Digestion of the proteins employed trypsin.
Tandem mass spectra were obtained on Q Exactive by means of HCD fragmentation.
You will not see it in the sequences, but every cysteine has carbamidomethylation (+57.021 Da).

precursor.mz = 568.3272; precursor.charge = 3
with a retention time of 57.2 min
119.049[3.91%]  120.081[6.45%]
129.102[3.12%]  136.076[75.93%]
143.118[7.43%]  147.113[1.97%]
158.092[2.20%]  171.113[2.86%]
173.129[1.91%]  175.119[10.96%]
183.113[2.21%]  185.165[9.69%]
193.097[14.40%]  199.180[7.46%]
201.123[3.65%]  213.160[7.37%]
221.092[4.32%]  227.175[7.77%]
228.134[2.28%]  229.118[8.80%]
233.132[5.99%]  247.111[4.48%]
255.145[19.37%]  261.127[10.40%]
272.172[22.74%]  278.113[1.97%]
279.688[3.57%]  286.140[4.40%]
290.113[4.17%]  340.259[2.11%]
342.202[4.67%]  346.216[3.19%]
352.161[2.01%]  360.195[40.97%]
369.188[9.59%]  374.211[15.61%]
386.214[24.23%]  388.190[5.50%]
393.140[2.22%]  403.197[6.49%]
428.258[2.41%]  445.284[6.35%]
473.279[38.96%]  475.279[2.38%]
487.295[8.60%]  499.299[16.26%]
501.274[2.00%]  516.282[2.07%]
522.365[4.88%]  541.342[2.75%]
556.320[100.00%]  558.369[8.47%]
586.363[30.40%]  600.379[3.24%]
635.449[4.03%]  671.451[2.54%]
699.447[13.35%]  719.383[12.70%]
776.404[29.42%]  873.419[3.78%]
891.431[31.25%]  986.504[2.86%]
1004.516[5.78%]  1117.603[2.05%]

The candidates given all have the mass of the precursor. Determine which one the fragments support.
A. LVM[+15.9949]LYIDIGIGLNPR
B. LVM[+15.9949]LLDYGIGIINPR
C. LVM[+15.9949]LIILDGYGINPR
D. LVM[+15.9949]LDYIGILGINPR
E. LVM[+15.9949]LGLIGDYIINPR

LVM[+15.9949]LIILDGYGINPR, candidate C. b and y ions matched: 8 for A, 9 for B, 15 for C, 8 for D and 7 for E.

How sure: 99%
Assigned peaks: 175.119 is y1, 272.172 is y2, 386.214 is y3, 499.299 is y4, 556.320 is y5, 719.383 is y6, 776.404 is y7, 891.431 is y8, 1004.516 is y9, 1117.603 is y10, 213.160 is b2, 360.195 is b3, 473.279 is b4, 586.363 is b5, 699.447 is b6, 158.092 is y1-NH3, 255.145 is y2-NH3, 369.188 is y3-NH3, 873.419 is y8-H2O, 986.504 is y9-H2O, 522.365 is b5-CH4SO, 635.449 is b6-CH4SO, 185.165 is a2, 445.284 is a4, 558.369 is a5, 671.451 is a6, 143.118 is internal GI-CO, 171.113 is internal GI, 193.097 is internal GY-CO, 199.180 is internal LI-CO, 201.123 is internal LD-CO, 221.092 is internal GY, 227.175 is internal LI, 228.134 is internal IN, 229.118 is internal LD, 233.132 is internal M[+15.9949]L-CO, 247.111 is internal VM[+15.9949], 261.127 is internal M[+15.9949]L, 278.113 is internal GYG, 286.140 is internal LDG, 340.259 is internal LII, 342.202 is internal ILD, 374.211 is internal M[+15.9949]LI, 393.140 is internal DGYG, 487.295 is internal M[+15.9949]LII, 136.076 is imm(Y)